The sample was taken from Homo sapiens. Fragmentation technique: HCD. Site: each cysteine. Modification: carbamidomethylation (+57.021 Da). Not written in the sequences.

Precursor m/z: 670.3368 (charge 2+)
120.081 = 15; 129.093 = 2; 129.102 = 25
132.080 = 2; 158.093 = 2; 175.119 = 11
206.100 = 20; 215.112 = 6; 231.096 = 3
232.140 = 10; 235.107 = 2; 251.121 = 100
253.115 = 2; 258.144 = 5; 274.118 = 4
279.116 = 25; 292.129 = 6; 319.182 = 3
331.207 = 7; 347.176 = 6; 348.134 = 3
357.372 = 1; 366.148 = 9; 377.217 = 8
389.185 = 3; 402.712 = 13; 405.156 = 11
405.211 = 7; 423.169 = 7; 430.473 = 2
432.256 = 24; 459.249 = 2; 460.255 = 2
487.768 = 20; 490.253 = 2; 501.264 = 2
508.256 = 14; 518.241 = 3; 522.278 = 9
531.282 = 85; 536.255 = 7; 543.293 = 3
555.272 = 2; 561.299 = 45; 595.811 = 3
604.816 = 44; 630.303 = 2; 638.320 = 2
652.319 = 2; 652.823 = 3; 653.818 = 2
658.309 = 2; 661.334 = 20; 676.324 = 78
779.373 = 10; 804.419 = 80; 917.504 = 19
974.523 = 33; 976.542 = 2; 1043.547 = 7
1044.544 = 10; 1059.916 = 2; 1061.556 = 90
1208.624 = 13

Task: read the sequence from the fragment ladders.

The neutral mass is 1338.659 Da for the 2+ precursor at m/z 670.3368.

Take water plus a proton (19.018) as the start and read the y series from the C-terminus:
y1 175.119: +156.101 = R
y2 232.140: +57.021 = G
y3 331.207: +99.067 = V
y4 432.256: +101.049 = T
y5 561.299: +129.043 = E
y6 676.324: +115.025 = D
y7 804.419: +128.095 = K
y8 917.504: +113.085 = L/I
y9 974.523: +57.019 = G
y10 1061.556: +87.033 = S
y11 1208.624: +147.068 = F
From the last y ion up to MH+: 131.04 = M

Start at 1.007 (a proton) and follow the b series from the N-terminus:
b2 279.116: +278.109 = a gap, perhaps D + Y, or F + M
b3 366.148: +87.032 = S
b4 423.169: +57.021 = G
b5 536.255: +113.086 = L/I
b7 779.373: +243.118 = a gap, perhaps D + K, or G + W, or R + S

With a calculated mass of 1338.660 Da, MFSGLKDETVGR is the matched peptide. The masses do not tell L from I, so that choice is not read from the ladders.

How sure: very strong
Ions assigned: 175.119 [y(1)], 232.140 [y(2)], 331.207 [y(3)], 432.256 [y(4)], 561.299 [y(5)], 676.324 [y(6)], 804.419 [y(7)], 402.712 [y(7)++], 917.504 [y(8)], 974.523 [y(9)], 487.768 [y(9)++], 1061.556 [y(10)], 531.282 [y(10)++], 1208.624 [y(11)], 604.816 [y(11)++], 279.116 [b(2)], 366.148 [b(3)], 423.169 [b(4)], 536.255 [b(5)], 779.373 [b(7)], 158.093 [y(1)-NH3], 215.112 [y(2)-NH3], 543.293 [y(5)-H2O], 658.309 [y(6)-H2O], 1043.547 [y(10)-H2O], 522.278 [y(10)-H2O++], 595.811 [y(11)-H2O++], 348.134 [b(3)-H2O], 405.156 [b(4)-H2O], 518.241 [b(5)-H2O], 251.121 [a(2)], 508.256 [a(5)], 661.334 [prec-H2O++], 231.096 [int ET], 235.107 [int FS], 258.144 [int SGL], 274.118 [int FSG-H2O], 292.129 [int FSG], 405.211 [int FSGL], 120.081 [F immonium]